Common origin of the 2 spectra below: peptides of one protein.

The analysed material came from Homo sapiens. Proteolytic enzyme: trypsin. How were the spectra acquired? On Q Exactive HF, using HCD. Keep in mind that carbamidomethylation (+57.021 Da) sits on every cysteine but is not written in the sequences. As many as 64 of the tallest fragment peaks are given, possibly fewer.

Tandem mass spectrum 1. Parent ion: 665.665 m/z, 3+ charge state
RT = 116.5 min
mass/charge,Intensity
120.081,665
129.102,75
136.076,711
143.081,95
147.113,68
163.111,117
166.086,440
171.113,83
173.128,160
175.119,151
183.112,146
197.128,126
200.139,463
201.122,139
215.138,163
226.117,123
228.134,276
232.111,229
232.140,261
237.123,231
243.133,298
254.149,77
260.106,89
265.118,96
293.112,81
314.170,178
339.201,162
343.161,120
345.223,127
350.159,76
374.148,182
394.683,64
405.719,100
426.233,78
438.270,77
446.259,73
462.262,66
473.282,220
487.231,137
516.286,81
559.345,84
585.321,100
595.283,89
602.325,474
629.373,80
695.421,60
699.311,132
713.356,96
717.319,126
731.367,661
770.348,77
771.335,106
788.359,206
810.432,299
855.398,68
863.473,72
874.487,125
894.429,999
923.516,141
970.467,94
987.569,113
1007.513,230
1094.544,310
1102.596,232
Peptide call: CVNLTEALSLYEEQLGR
Confidence: 0.99
Also possible: none
Labelled peaks: 136.08 -> immonium Y, 171.11 -> internal LG, 173.13 -> internal LS-CO, 175.12 -> y1, 183.11 -> internal LS-H2O, 197.13 -> internal LT-H2O, 200.14 -> internal NL-CO, 201.12 -> internal LS, 215.14 -> internal LT, 228.13 -> internal NL, 232.11 -> a2, 232.14 -> y2, 260.11 -> b2, 265.12 -> internal YE-CO, 293.11 -> internal YE, 314.17 -> internal EAL, 345.22 -> y3, 374.15 -> b3, 473.28 -> y4, 487.23 -> b4, 602.33 -> y5, 699.31 -> b6-H2O, 713.36 -> y6-H2O, 717.32 -> b6, 731.37 -> y6, 770.35 -> b7-H2O, 771.34 -> b7-NH3, 788.36 -> b7, 894.43 -> y7, 970.47 -> b9-H2O, 1007.51 -> y8, 1094.54 -> y9

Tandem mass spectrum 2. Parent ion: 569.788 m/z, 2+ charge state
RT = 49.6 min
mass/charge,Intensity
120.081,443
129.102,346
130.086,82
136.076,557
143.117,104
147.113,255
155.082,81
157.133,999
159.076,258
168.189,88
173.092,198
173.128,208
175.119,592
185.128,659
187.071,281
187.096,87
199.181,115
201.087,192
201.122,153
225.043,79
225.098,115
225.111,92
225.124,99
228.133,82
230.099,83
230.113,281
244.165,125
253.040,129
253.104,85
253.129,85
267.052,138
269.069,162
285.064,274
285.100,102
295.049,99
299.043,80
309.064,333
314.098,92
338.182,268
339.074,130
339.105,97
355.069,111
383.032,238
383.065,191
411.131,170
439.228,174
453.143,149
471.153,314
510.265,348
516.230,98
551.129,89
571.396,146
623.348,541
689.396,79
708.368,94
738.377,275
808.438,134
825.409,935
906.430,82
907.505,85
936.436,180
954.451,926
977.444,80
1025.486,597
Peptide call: LAESDLAYTR
Confidence: 0.99
Also possible: none
Labelled peaks: 136.08 -> immonium Y, 157.13 -> a2, 173.09 -> internal AE-CO, 175.12 -> y1, 185.13 -> b2, 201.09 -> internal AE, 439.23 -> y3, 510.27 -> y4, 516.23 -> b5, 623.35 -> y5, 738.38 -> y6, 825.41 -> y7, 936.44 -> y8-H2O, 954.45 -> y8, 1025.49 -> y9

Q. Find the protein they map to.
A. Spermine synthase (SMS, P52788).

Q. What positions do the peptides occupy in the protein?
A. LAESDLAYTR (170-179), CVNLTEALSLYEEQLGR (318-334).

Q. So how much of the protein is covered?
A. Out of 366 residues, 27; that is 7%.